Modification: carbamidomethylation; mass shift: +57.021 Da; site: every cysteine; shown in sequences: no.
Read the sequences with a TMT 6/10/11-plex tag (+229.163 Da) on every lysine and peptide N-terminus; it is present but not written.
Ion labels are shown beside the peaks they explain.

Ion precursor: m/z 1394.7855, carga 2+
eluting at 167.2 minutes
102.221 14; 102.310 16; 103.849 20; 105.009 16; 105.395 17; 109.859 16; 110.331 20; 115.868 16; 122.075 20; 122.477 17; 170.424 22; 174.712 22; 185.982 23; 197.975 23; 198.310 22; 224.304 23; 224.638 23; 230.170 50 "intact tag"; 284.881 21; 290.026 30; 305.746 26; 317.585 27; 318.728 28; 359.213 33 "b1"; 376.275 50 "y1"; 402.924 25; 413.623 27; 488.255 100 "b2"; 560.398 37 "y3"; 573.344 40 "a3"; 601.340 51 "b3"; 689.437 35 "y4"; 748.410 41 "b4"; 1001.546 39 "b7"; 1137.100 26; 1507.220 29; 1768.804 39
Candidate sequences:
* EEIFGPVLVVLETDTLDEAIK (90%)
Mods: only the fixed ones
Calculated monoisotopic mass: 2787.5563 Da
Error: +0.0 ppm
Cleavages seen: 8 of 20
From protein: methylmalonate-semialdehyde dehydrogenase (CoA acylating) (ALDH6A1, A0ABI8AAA9)
Residues: 451-471
Species: Felis catus
Residues the ladder does not order: G5-V7, L8-D17, A19-I20

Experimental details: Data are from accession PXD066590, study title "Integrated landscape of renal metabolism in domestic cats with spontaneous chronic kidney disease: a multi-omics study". Organism of origin: Felis catus. Enzyme used for proteolysis: trypsin. Instrument: Orbitrap Fusion Lumos.